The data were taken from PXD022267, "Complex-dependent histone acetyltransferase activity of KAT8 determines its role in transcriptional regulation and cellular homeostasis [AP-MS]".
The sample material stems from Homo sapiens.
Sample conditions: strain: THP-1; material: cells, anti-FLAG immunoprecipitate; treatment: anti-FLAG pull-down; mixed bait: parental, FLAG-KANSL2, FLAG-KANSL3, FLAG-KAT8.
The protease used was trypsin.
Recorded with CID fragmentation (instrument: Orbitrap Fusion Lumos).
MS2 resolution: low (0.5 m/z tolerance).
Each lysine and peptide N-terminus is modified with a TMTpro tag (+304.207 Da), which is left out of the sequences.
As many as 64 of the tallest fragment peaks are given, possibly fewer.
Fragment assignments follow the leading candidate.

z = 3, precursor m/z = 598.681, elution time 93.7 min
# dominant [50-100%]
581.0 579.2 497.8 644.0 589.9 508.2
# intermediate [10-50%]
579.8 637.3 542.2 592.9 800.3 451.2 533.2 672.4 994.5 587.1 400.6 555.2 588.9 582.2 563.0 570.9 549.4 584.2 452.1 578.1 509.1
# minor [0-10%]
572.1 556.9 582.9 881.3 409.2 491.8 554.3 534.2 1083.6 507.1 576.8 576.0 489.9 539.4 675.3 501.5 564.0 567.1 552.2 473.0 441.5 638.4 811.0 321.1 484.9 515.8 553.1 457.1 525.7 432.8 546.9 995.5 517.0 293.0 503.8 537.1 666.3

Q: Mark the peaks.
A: 579.2 b7++; 497.8 b6++; 644.0 b8++; 508.2 y2+; 637.3 y3+; 592.9 prec-H2O+++; 800.3 y4+; 451.2 y1+; 672.4 b9++; 994.5 b6+; 509.1 y2+ 13C; 881.3 b5+; 457.1 y5++; 995.5 b6+ 13C; 666.3 b3+

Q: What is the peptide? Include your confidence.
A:
* TLFSQLYEGK - almost certain